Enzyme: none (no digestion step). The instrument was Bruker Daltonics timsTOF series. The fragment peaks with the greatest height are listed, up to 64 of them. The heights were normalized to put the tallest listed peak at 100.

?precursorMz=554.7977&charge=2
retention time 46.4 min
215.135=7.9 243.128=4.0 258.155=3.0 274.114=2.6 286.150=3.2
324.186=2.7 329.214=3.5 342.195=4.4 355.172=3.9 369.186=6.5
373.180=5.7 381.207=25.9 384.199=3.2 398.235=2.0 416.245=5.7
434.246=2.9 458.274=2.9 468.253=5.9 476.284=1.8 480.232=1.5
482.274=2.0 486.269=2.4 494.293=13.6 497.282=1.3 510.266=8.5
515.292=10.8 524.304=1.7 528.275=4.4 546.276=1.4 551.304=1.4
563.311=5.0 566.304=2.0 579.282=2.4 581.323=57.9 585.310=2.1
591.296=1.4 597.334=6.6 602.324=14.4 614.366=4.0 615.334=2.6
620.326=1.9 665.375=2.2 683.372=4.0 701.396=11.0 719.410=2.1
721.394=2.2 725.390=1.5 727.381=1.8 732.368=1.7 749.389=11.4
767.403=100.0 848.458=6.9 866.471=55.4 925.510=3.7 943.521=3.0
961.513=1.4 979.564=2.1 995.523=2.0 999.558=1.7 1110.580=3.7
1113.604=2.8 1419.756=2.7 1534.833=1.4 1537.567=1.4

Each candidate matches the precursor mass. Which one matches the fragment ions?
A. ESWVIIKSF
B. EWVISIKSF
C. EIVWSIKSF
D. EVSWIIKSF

EIVWSIKSF, candidate C. b and y ions that find a matching peak: 5 for A, 7 for B, 11 for C and 5 for D.

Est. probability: 0.99
Assignments: 767.40 [y6+] | 581.32 [y5+] | 866.47 [y7+] | 381.21 [y3+] | 494.29 [y4+] | 749.39 [y6-H2O+] | 515.29 [internal WSIK] | 510.27 [b4-H2O+] | 215.14 [a2+] | 848.46 [y7-H2O+] | 416.25 [internal SIKS] | 373.18 [internal VWS] | 563.31 [y5-H2O+] | 528.28 [b4+] | 342.20 [b3+] | 243.13 [b2+] | 355.17 [internal VWS-H2O] | 925.51 [b8-H2O+] | 329.21 [internal SIK] | 384.20 [y6++] | 286.15 [internal VW] | 943.52 [b8+] | 258.16 [internal VW-CO] | 324.19 [b3-H2O+] | 274.11 [internal WS] | 486.27 [internal IVWS] | 979.56 [y8+] | 476.28 [y4-H2O+] | 546.28 [p-NH3++] | 961.51 [y8-H2O+]